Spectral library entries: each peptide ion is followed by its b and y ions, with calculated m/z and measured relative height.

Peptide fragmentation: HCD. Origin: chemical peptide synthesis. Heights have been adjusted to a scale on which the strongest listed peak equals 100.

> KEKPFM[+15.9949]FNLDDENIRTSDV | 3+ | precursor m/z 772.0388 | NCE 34
118.086 21 y1
233.113 21 y2
258.145 16 b2
386.240 41 b3
389.202 7 b6²⁺
462.736 8 b7²⁺
519.758 23 b8²⁺
576.299 8 b9²⁺
577.294 68 y5
630.361 11 b5
633.813 8 b10²⁺
690.378 40 y6
777.396 18 b6
804.421 71 y7
812.869 4 b13²⁺
924.465 12 b7
933.464 66 y8
1038.508 16 b8
1048.491 88 y9
1163.517 100 y10
1276.602 29 y11
1390.645 10 y12
1537.713 4 y13

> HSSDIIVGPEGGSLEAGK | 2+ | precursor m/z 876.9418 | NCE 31
147.113 18 y1
204.134 17 y2
225.098 51 b2
275.171 27 y3
404.214 10 y4
427.157 44 b4
517.298 7 y5
540.241 50 b5
604.330 2 y6
607.325 3 y13²⁺
653.325 58 b6
661.352 4 y7
718.373 18 y8
752.394 46 b7
809.415 17 b8
847.416 4 y9
944.468 30 y10
1001.490 100 y11
1035.510 3 b10
1100.558 54 y12
1213.642 28 y13
1236.585 4 b13
1326.726 9 y14
1478.712 7 b15
1528.785 15 y16
1615.817 9 y17

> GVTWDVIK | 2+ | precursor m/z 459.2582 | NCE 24
147.113 12 y1
157.097 31 b2
258.145 6 b3
260.197 8 y2
359.265 4 y3
381.213 35 y6²⁺
474.292 15 y4
660.372 25 y5
761.419 100 y6
771.404 1 b7

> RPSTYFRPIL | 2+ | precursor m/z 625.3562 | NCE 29
132.102 4 y1
245.186 4 y2
254.161 4 b2
342.239 26 y3
376.690 2 b6²⁺
442.241 4 b4
454.741 100 b7²⁺
498.340 3 y4
503.267 5 b8²⁺
547.306 16 y9²⁺
559.809 55 b9²⁺
605.304 19 b5
645.408 5 y5
752.373 16 b6
808.472 6 y6
908.474 7 b7
909.519 9 y7
996.551 12 y8
1093.604 75 y9

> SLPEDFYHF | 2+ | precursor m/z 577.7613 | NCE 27
166.086 4 y1
201.123 9 b2
303.145 4 y2
466.208 1 y3
477.703 100 y7²⁺
613.277 2 y4
728.304 8 y5
857.346 6 y6
954.399 32 y7

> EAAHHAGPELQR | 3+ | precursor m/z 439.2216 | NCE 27
175.119 14 y1
201.087 7 b2
303.178 21 y2
321.682 100 y5²⁺
337.654 3 b7²⁺
350.193 21 y6²⁺
385.711 3 y7²⁺
416.262 62 y3
454.241 34 y8²⁺
522.770 28 y9²⁺
545.304 52 y4
558.289 34 y10²⁺
571.273 3 b11²⁺
593.807 17 y11²⁺
642.357 59 y5
674.300 3 b7
699.378 41 y6
770.416 21 y7
907.474 10 y8

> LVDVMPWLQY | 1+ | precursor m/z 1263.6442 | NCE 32
182.081 1 y1
213.160 14 b2
310.140 23 y2
328.187 100 b3
423.224 21 y3
427.255 40 b4
558.296 10 b5
609.303 4 y4
655.348 5 b6
706.356 67 y5
837.396 7 y6
841.428 3 b7
954.512 3 b8

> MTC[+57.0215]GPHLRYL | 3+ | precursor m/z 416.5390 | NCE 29
132.102 60 y1
233.095 6 b2
295.165 4 y2
351.208 17 y5²⁺
399.735 20 y6²⁺
428.245 42 y7²⁺
451.266 14 y3
508.261 55 y8²⁺
558.785 100 y9²⁺
564.350 27 y4
701.409 20 y5
798.462 15 y6
855.484 43 y7